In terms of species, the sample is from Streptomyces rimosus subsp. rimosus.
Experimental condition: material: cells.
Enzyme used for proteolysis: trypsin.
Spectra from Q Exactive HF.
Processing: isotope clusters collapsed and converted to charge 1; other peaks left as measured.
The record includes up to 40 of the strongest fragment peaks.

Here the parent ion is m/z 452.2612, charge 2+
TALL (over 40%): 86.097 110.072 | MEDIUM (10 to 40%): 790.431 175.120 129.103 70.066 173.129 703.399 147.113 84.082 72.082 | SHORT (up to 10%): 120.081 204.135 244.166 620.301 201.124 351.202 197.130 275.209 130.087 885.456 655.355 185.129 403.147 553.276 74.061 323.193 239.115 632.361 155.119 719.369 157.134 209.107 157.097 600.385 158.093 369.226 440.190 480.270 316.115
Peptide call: LSADEIKK [near certain, 99%]
Molecular formula: C39H70N10O14
Mass error: +0.6 ppm
Bond coverage: 5 of 7
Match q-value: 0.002
From protein: Large ribosomal subunit protein uL10 (rplJ, A0ABY3Z5P5)
Explained peaks: [(84.082, "imm. K-17"), (86.097, "imm. L/I"), (129.103, "y1-18"), (130.087, "y1-17"), (147.113, "y1"), (173.129, "a2"), (201.124, "b2"), (244.166, "a3"), (275.209, "y2"), (316.115, "internal ADE"), (403.147, "internal SADE"), (632.361, "y5"), (703.399, "y6"), (790.431, "y7")]